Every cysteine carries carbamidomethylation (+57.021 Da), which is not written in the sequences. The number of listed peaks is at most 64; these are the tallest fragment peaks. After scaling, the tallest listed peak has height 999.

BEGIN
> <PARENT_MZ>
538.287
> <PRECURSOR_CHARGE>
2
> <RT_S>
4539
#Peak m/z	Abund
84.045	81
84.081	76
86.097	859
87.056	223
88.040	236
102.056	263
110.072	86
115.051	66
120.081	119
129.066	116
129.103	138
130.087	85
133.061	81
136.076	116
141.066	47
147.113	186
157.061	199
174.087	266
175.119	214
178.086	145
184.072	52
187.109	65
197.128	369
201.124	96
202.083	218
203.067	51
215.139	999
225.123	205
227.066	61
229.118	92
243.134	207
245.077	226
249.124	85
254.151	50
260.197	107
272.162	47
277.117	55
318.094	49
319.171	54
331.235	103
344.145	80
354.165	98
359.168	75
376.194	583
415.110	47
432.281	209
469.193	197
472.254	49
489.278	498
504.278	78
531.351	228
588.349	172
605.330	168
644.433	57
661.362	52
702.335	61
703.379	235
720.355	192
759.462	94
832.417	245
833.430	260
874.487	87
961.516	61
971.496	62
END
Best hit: NSDDIVTALK
How sure: near certain
Lower-ranked matches: none in contention
PTMs: none; Elemental formula: C45H78N12O18; Share of listed intensity explained: 34%; Bonds covered: 9 of 9; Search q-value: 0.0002; Protein: C-type LECtin (hrg-11.3, G5ECR0); Location: 1547-1556; Organism: Caenorhabditis elegans; Stretches of unproven order: none
Fragment assignments: immonium L/I = 86.097; a2 = 174.087; immonium D = 88.040; y5 = 531.351; a1 = 87.056; b2 = 202.083; y4 = 432.281; y1 = 147.113; y1-H2O = 129.103; y2 = 260.197; y3 = 331.235; y7 = 759.462; y8 = 874.487; y1-NH3 = 130.087; DDI internal = 344.145; immonium K-NH3 = 84.081; y9 = 961.516; y6 = 644.433; b2-H2O = 184.072; VTA-H2O internal = 254.151; SDD internal = 318.094; y9-H2O++ = 472.254; b4-NH3 = 415.110; VTA internal = 272.162

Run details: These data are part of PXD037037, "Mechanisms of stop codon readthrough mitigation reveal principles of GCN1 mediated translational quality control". The study covers Caenorhabditis elegans and Homo sapiens. Digest: trypsin. Fragmentation was carried out by HCD, with Q Exactive HF as the instrument.